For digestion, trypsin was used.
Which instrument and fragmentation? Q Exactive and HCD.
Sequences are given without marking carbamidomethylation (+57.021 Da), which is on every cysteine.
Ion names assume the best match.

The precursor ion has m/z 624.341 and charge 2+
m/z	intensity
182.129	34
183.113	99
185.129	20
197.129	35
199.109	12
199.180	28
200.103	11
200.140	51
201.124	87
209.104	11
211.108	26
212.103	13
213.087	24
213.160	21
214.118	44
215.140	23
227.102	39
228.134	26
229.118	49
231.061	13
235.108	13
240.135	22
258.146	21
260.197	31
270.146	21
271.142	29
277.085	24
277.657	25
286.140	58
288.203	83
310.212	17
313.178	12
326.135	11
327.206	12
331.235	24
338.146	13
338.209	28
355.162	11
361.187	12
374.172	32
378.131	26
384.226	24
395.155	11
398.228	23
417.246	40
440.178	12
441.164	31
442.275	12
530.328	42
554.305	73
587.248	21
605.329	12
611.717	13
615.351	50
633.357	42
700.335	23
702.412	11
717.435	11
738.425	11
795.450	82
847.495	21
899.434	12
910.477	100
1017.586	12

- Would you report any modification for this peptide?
  Yes, it bears cyclisation to pyroglutamate on the N-terminus.

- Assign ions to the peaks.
  288.203 y2 +LR; 417.246 y3 +E; 554.305 y4 +H; 313.178 y5^2 +A; 738.425 y6 +I; 795.450 y7 +G; 398.228 y7^2; 910.477 y8 +D; 338.209 b3 +[Gln->pyro-Glu]-QLI; 605.329 b6-18; 197.129 a2; 310.212 a3; 286.140 IDG internal; 338.146 AHE internal

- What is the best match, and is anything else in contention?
  - [Gln->pyro-Glu]-QLIDGIAHELR (confidence 99%)